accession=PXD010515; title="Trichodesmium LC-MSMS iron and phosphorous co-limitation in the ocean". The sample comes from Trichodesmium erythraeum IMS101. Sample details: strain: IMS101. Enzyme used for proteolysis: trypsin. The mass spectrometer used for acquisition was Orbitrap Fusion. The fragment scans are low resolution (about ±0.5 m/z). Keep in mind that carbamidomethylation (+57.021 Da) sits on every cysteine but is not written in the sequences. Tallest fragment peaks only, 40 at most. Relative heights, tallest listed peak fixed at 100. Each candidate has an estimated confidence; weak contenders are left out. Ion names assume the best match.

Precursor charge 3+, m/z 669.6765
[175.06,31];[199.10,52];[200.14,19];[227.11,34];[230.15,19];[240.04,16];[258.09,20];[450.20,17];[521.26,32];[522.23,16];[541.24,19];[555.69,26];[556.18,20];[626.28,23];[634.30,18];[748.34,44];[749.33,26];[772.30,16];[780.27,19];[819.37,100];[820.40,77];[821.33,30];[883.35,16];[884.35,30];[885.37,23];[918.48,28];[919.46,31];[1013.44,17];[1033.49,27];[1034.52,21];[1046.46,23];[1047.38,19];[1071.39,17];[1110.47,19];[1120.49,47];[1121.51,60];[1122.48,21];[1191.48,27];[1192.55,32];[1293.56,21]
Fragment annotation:
- y1, 175.06
- y3, 450.20
- y4, 521.26
- y5, 634.30
- y6, 748.34
- y7, 819.37
- y8, 918.48
- y9, 1033.49
- y10, 1120.49
- y11, 1191.48
- b2, 258.09
- b2-H2O, 240.04
- b6-H2O, 626.28
- b11-H2O, 1071.39
- y6 isotope, 749.33
- y9 isotope, 1034.52
Likeliest peptide: QELGTDATASDVANLAFKR [firm]
Chemical formula: C85H139N25O31 | Calculated monoisotopic mass: 2006.0069 Da | Intensity explained: 43% | Bond coverage: 11 of 18 | Neutral mass: 2006.008 Da | Residues the ladder does not order: Q1-E2, L3-T8, F17-K18